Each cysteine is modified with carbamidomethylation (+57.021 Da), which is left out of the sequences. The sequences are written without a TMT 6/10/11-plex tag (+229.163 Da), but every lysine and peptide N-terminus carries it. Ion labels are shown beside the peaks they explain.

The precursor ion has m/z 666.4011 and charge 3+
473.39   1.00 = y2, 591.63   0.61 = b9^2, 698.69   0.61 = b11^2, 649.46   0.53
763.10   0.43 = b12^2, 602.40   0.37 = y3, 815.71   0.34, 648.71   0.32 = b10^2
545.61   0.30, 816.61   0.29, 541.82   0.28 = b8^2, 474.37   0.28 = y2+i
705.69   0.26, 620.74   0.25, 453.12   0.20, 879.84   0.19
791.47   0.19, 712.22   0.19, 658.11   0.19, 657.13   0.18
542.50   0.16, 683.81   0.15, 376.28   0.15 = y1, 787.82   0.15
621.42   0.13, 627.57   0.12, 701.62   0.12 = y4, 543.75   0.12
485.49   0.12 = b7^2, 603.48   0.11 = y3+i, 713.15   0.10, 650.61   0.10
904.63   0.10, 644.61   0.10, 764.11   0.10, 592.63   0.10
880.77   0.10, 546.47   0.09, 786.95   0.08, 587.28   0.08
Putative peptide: SLPLDTLLVDVEPK
Est. probability: 90%
Modifications: only the fixed ones
Formula: C86[13C]8H159N17[15N]2O27
Theoretical neutral mass: 1996.1862 Da
Error: -2.4 ppm
Bond coverage: 7 of 13
Protein: Small nuclear ribonucleoprotein Sm D1 (SNRPD1, P62314)
Location: 73-86
Protein's organism: Homo sapiens
Peptide ends: one end was not made by the enzyme
Order taken from the database: S1-L7

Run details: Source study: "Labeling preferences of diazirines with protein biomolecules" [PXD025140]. The sample derives from Homo sapiens. Conditions of this sample: strain: SK-N-SH; material: cells; extract: streptavidin enrichment of probe-labelled proteins, tryptic peptides; fraction: fraction 4. Proteolytic enzyme: trypsin. Precursors were fragmented using CID; instrument: Orbitrap Fusion. MS2 resolution: low (0.5 m/z tolerance).